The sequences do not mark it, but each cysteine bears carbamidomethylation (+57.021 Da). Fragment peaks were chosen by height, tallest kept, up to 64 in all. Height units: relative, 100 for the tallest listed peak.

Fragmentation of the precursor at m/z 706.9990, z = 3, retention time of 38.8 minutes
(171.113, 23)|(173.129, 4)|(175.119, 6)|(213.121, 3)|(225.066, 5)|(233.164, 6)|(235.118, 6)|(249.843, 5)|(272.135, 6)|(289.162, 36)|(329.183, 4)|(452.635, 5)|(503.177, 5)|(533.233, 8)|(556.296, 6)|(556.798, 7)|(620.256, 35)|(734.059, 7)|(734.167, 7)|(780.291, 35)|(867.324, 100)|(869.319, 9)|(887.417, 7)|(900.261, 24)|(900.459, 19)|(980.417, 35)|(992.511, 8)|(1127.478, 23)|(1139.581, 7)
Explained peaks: b2 = 171.113, y1 = 175.119, int PH = 235.118, y2-NH3 = 272.135, y2 = 289.162, b4 = 329.183, y4 = 533.233, y5 = 620.256, y6 = 780.291, y7 = 867.324, y8 = 980.417, b10 = 992.511, y9 = 1127.478, b11 = 1139.581
Sequences that fit:
- VAASPHKDSVFLSCSEDNR | 99%
Mods: only the fixed ones
Elemental formula: C88H139N27O32S
Precursor error: -2.3 ppm
Matched intensity: 74%
Bond coverage: 10 of 18
Protein match: Methylosome protein WDR77 (WDR77, Q9BQA1)
Protein positions: 173-191
Neutral mass: 2117.975 Da
Order taken from the database: V1-A2, A3-S4, P5-V10, E16-D17

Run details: The sample derives from Homo sapiens. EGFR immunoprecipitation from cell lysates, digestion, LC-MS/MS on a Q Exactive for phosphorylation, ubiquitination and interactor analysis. Experimental condition: material: cells; genotype: EGFR T1041A; extract: EGFR immunoprecipitate; method: AP-MS, Q Exactive. These are HCD spectra.